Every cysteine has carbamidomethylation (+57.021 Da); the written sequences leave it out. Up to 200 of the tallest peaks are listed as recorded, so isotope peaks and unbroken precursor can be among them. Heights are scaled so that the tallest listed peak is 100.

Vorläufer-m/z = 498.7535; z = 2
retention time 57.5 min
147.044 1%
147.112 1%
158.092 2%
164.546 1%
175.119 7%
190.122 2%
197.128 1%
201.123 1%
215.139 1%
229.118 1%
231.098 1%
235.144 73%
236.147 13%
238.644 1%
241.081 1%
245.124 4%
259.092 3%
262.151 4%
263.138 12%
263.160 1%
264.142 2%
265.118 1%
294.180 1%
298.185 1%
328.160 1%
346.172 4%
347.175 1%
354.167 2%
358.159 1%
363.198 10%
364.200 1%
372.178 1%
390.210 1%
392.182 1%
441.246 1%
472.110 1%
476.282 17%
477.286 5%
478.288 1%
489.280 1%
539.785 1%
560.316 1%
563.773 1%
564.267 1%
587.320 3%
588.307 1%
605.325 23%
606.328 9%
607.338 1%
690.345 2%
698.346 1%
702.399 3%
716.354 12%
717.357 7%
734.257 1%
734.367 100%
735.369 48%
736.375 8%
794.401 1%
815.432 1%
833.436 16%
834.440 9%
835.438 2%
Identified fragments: y6 734.367, a2 235.144, y6 13C 735.369, y5 605.325, y4 476.282, y7 833.436, a2 13C 236.147, y6-H2O 716.354, b2 263.138, y3 363.198, y7 13C 834.440, y5 13C 606.328, y6 13C2 736.375, y1 175.119, y6-H2O 13C 717.357, y4 13C 477.286, y3-NH3 346.172, y2 262.151, internal-EE 259.092, y5-H2O 587.320, b2 13C 264.142, y1-NH3 158.092, internal-EEL-H2O 354.167, y7 13C2 835.438, y3 13C 364.200, internal-VE-CO 201.123, b3 392.182, internal-VE 229.118, y4 13C2 478.288, internal-VEE 358.159, internal-EEL 372.178, internal-EE-H2O 241.081, y3-NH3 13C 347.175, y7-H2O 815.432, internal-LT 215.139, internal-EE-CO 231.098, internal-LT-H2O 197.128, y4^2+ 238.644
Best hit: YVEELTSR
Estimated probability: 99%
Modified residues: none
Precursor error: +0.1 ppm
Backbone bonds with an ion: 7 of 7
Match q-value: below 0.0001
Neutral mass: 995.492 Da

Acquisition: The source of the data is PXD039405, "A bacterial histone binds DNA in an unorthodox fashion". Experimental condition: organism: Bdellovibrio bacteriovorus; material: cells; extract: whole cell extract; method: Q Exactive, HCD, 120 min gradient. Proteins were cut into peptides with trypsin. Peptide fragmentation: HCD.